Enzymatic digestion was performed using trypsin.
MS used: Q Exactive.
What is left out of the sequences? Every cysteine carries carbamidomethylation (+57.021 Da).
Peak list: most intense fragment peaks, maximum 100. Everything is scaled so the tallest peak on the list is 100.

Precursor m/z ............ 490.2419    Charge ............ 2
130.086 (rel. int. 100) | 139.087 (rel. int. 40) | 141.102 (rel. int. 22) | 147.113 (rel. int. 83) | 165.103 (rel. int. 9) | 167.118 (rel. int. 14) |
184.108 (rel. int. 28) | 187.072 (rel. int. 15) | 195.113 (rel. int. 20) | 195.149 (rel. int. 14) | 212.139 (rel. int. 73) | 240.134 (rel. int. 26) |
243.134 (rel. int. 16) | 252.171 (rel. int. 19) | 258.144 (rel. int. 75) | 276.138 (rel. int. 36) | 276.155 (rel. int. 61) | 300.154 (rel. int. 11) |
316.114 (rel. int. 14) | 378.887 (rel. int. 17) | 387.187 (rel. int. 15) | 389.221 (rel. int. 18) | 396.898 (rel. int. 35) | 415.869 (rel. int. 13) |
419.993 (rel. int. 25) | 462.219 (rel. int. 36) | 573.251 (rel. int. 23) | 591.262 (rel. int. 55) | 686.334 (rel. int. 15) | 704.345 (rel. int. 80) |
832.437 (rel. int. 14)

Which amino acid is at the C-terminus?
Lysine (K).

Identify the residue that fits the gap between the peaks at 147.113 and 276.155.
The observed gap, 129.042, agrees with the residue mass of glutamate (E), 129.043.

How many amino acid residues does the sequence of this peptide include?
8 residues long.

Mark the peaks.
mz,ion
147.113,y1 +K
276.155,y2 +E
462.219,y4 +GE
591.262,y5 +E
704.345,y6 +L
832.437,y7 +K
276.138,b2 +M(ox)K
389.221,b3 +L
130.086,y1-17
258.144,y2-18
387.187,y3-18
573.251,y5-18
686.334,y6-18
212.139,b2-64
187.072,int(EG)
243.134,int(LE)
300.154,int(LEG)
316.114,int(EGE)

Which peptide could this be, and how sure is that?
M(ox)KLEGEEK - confident, 99%

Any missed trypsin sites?
1 found, after K2.